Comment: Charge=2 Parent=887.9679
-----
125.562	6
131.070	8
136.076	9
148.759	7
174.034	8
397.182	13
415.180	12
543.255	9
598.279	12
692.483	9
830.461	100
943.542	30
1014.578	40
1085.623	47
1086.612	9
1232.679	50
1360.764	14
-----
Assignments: 830.46 [y7], 943.54 [y8 +I], 1014.58 [y9 +A], 1085.62 [y10 +A], 1232.68 [y11 +F], 1360.76 [y12 +Q], 543.26 [b7], 397.18 [b6-18]
Sequences that fit:
#1 AGGGTAQFAAIPLNLMSR - 90%
Mods: none; Molecular formula: C77H127N23O23S; Monoisotopic mass: 1773.9196 Da; Error: +0.9 ppm; Bonds covered: 6 of 17; Protein's organism: Trichoplusia ni; Measured neutral mass: 1773.921 Da; Cleavage: one end was not made by the enzyme; Order not shown by the fragments: A1-A6, P12-R18

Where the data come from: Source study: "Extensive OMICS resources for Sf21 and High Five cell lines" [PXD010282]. Species in the dataset: Spodoptera frugiperda and Trichoplusia ni. Digestion: trypsin. The peak lists were processed by MaxQuant, which moves fragments of known charge to their 1+ m/z.